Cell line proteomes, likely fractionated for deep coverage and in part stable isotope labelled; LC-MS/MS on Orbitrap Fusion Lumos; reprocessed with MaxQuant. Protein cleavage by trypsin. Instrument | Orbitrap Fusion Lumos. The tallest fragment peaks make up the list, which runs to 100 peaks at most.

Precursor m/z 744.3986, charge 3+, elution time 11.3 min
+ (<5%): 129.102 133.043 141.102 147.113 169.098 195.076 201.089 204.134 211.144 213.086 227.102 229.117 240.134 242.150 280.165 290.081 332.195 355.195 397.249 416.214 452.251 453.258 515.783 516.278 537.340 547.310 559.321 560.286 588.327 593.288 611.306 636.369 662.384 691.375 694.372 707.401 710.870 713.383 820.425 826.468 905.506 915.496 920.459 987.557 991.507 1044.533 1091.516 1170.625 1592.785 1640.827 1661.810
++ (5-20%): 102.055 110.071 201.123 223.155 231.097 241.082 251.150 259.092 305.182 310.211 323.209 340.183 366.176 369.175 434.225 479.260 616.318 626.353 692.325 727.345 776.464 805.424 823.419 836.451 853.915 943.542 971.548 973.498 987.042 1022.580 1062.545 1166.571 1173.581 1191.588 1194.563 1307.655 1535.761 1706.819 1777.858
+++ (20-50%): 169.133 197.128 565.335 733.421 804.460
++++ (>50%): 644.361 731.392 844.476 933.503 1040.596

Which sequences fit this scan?
- EEPPKELPAAEPVLSPLEGTK [0.99]

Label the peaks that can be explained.
y10 (1040.60) | y8 (844.48) | y7 (731.39) | y6 (644.36) | PV-28 internal (169.13) | PV internal (197.13) | PPKEL internal (565.34) | LS internal (201.12) | b11 (1191.59) | y9 (943.54) | a2 (231.10) | y4 (434.23) | y3 (305.18) | b2 (259.09) | a1 (102.06) | b10 (1062.55) | b11-18 (1173.58) | b9-18 (973.50) | PAAE internal (369.18) | b7 (823.42) | PPK internal (323.21) | b6-18 (692.33) | b2-18 (241.08) | y19(2+) (987.04) | y6-18 (626.35) | PVL internal (310.21) | y10-18 (1022.58) | ELP internal (340.18) | y8-18 (826.47) | PA internal (169.10) | PAA internal (240.13) | PPKELP internal (662.38) | PKELPA internal (636.37) | AE internal (201.09) | y7-18 (713.38) | b9 (991.51) | EPPK internal (452.25) | y5 (547.31) | b10-18 (1044.53) | y1 (147.11) | y4-18 (416.21) | y1-18 (129.10) | PA-28 internal (141.10) | EP internal (227.10) | PKE internal (355.20) | LP internal (211.14)

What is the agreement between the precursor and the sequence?
We calculate m/z 744.3984, so the error is +0.3 ppm.

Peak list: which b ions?
b2, b7, b9, b10 and b11.